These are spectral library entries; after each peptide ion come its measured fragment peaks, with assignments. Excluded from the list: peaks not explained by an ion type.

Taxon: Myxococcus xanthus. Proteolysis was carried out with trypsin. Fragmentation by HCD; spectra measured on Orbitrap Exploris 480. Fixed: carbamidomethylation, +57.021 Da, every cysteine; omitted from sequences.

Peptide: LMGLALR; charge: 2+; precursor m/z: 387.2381
    660.387 [41] <y_6>
    529.345 [100] <y_5>
    472.324 [5] <y_4>
    373.191 [2] <MGLA internal>
    359.240 [15] <y_3>
    342.212 [7] <y_3-NH3>
    302.154 [4] <b_3>
    288.203 [4] <y_2>
    271.176 [4] <y_2-NH3>
Reliability: very strong, 99%

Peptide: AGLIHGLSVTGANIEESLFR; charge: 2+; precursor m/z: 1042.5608
    1729.882 [32] <y_16>
    1592.824 [100] <y_15>
    1535.822 [28] <y_14>
    1422.715 [58] <y_13>
    1335.682 [44] <y_12>
    1236.612 [48] <y_11>
    1135.570 [34] <y_10>
    1034.048 [32] <precursor-NH3²⁺>
    1033.558 [16] <precursor-H2O²⁺>
    978.527 [8] <y_18²⁺>
    949.556 [11] <b_10>
    921.988 [20] <y_17²⁺>
    865.446 [95] <y_16²⁺>
    848.497 [11] <b_9>
    830.484 [17] <b_9-H2O>
    780.393 [13] <y_6>
    749.427 [9] <b_8>
    662.402 [39] <b_7>
    651.342 [11] <y_5>
    634.405 [13] <a_7>
    549.316 [23] <b_6>
    492.294 [49] <b_5>
    464.300 [22] <a_5>
Reliability: very strong, 99%